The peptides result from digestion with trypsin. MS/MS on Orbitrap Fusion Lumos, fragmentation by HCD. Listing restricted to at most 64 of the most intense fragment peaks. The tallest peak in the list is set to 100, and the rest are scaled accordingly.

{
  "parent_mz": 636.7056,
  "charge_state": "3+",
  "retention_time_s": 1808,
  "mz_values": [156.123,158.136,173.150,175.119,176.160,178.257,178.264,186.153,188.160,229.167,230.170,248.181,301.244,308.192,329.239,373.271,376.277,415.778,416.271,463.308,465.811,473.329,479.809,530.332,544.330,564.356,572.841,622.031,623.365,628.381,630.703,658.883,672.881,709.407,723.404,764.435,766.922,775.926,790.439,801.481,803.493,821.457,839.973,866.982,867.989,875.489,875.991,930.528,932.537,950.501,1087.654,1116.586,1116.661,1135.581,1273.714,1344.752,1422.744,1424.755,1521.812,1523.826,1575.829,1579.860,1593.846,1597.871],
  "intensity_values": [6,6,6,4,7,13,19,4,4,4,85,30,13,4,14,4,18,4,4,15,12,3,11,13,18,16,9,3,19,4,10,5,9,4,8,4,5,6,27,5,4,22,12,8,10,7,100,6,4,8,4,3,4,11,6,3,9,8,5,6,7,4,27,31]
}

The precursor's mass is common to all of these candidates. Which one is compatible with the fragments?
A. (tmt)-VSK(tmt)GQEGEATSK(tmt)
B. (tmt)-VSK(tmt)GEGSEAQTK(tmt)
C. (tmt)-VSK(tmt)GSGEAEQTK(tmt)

A, namely (tmt)-VSK(tmt)GQEGEATSK(tmt). b and y ions with a match: 21 for A, 8 for B and 8 for C.

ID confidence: 99%
Fragment annotation:
mz,ion
230.170,cleaved tag
301.244,a1
329.239,b1
376.277,y1
415.778,b4(2+)
416.271,b2
463.308,y2
479.809,b5(2+)
544.330,b6(2+)
564.356,y3
572.841,b7(2+)
630.703,parent-18(3+)
672.881,b9(2+)
723.404,b10(2+)
764.435,y5
766.922,b11(2+)
790.439,y11(2+)
821.457,y6
950.501,y7
1087.654,b6
1135.581,y9
1273.714,b8
1344.752,b9
1579.860,y11